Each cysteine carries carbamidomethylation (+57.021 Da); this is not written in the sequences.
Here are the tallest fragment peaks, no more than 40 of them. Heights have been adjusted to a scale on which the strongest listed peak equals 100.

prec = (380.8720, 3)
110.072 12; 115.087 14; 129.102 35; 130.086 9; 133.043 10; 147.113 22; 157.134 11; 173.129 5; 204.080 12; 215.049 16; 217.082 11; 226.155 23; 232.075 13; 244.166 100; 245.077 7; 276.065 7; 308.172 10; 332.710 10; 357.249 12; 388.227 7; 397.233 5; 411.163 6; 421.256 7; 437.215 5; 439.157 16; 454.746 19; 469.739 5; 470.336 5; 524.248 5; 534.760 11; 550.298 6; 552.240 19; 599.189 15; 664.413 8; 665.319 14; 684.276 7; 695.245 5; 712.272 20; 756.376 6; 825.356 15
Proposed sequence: EAFEFLKEK 55%
Observed mass: 1139.594 Da
Marked peaks: 147.113: y1 | 664.413: y5 | 332.710: y5++ | 397.233: y6++ | 129.102: y1-H2O | 130.086: y1-NH3 | 388.227: y6-H2O++

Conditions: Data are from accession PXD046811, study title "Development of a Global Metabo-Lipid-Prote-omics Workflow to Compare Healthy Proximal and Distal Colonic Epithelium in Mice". The sample under study is from Mus musculus. The sample: genotype: wild type; health: healthy. The peptides come from proteins digested with trypsin. Setup: Q Exactive HF-X, HCD.